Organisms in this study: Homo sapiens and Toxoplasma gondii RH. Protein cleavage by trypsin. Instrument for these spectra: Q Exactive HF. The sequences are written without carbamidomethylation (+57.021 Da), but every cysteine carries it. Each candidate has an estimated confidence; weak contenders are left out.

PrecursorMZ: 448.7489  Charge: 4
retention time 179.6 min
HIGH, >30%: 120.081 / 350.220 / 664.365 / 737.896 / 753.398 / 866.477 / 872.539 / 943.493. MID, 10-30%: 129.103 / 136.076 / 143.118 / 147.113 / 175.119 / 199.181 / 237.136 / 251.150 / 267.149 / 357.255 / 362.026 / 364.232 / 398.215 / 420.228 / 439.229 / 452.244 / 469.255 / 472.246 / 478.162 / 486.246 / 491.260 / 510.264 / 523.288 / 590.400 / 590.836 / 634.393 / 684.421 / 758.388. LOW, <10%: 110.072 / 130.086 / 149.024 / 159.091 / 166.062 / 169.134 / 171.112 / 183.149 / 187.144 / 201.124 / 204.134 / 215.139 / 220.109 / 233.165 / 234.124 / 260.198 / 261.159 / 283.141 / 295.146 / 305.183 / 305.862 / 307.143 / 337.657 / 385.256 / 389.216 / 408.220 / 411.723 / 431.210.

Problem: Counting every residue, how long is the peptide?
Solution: A total of 15 residues.

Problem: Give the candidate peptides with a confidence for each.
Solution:
  GLFFFGNHYRPVPLK (confidence 0.99)

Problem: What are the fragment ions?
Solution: imm. H 110.072, imm. F 120.081, y1-H2O 129.103, y1-NH3 130.086, imm. Y 136.076, a2 143.118, y1 147.113, b2 171.112, y2 260.198, y3 357.255, y10++ 590.836, y11++ 664.365, y12++ 737.896, b13-NH3++ 758.388, y7 872.539

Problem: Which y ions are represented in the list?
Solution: y1, y2, y3, y7, y10, y11 and y12.

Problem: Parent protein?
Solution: Putative activating signal cointegrator 1 complex subunit 3 family 1 ASCC3L1 (BN1205_063760, A0A125YK31, Toxoplasma gondii), residues 726 to 740.